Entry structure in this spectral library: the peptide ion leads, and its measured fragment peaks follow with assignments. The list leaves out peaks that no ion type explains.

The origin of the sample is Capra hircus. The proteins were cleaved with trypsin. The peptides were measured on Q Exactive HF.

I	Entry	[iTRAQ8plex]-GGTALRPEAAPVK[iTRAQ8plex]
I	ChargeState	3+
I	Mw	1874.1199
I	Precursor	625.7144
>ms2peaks
(305.209;418) (whole tag)
(362.229;364) (b(1))
(430.765;172) (b(6)^2)
(451.315;999) (y(1))
(520.301;184) (b(3))
(543.812;305) (b(8)^2)
(591.337;436) (b(4))
(614.849;639) (b(10)^2)
(647.436;402) (y(3))
(663.375;239) (b(11)^2)
(843.496;384) (b(6)-NH3)
Match probability: 99%

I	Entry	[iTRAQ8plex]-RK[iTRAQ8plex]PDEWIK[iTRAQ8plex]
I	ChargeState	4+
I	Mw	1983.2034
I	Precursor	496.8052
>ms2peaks
(102.055;64) (E immonium)
(159.091;506) (W immonium)
(213.088;75) (internal PD)
(231.159;87) (b(1)^2)
(305.209;170) (whole tag)
(369.234;999) (b(4)^3)
(412.248;464) (b(5)^3)
(433.308;53) (y(1)-H2O)
(438.793;219) (b(2)-NH3^2)
(447.309;70) (b(2)^2)
(451.315;647) (y(1))
(461.308;68) (b(1))
(474.277;152) (b(6)^3)
(544.831;230) (b(4)-NH3^2)
(553.347;459) (b(4)^2)
(564.400;131) (y(2))
(609.359;157) (b(5)-NH3^2)
(617.868;294) (b(5)^2)
(710.907;86) (b(6)^2)
Match probability: 95%